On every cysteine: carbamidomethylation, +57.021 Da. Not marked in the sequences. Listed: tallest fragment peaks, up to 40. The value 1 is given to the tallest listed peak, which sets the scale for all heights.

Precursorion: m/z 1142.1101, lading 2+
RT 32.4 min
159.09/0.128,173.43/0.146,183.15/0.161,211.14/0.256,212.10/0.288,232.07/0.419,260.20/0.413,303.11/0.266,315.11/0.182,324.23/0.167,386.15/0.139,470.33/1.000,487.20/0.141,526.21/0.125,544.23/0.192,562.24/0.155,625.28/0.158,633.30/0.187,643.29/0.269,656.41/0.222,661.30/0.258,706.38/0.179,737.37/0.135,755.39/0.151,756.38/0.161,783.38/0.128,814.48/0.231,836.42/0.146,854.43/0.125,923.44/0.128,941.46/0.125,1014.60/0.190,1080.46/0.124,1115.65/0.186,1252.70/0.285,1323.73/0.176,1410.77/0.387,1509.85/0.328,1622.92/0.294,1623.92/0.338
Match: ACATTGVIVSAHTSLGTWPILK
Probability correct: 99%
Other contenders: none
PTMs: only the fixed ones | Elemental formula: C102H167N27O30S | Theoretical neutral mass: 2282.2093 Da | Precursor mass error: -1.6 ppm | Bonds covered: 13 of 21 | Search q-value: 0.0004 | From protein: Acyl-CoA dehydrogenase, C-terminal domain protein (bcd2, D5RDU9) | Position in protein: 79-100 | Protein's organism: Fusobacterium nucleatum | Neutral mass: 2282.206 Da | Residues the ladder does not order: A1-C2, T4-V7, S14-L15, G16-T17, P19-I20, L21-K22
Assignments: y_2 (260.20), y_4 (470.33), y_5 (656.41), y_7 (814.48), y_9 (1014.60), y_10 (1115.65), y_11 (1252.70), y_12 (1323.73), y_13 (1410.77), y_14 (1509.85), y_15 (1622.92), b_2 (232.07), b_3 (303.11), b_7 (661.30), b_4-H2O (386.15), b_5-H2O (487.20), b_6-H2O (544.23), b_7-H2O (643.29), b_8-H2O (756.38), a_7 (633.30), int. PI-CO (183.15), int. PI (211.14), int. PIL (324.23), W immonium (159.09), y_15 13C (1623.92)

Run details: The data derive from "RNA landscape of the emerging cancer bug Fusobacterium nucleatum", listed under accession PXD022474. The sample was prepared from Fusobacterium nucleatum subsp. nucleatum ATCC 23726. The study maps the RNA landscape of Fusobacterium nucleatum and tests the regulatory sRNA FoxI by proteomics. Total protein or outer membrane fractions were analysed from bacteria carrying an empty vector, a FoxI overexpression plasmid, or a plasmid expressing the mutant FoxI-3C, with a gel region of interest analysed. Sample details: strain: ATCC 23726. The digesting enzyme was trypsin. Instrument: Orbitrap Fusion; fragmentation: HCD.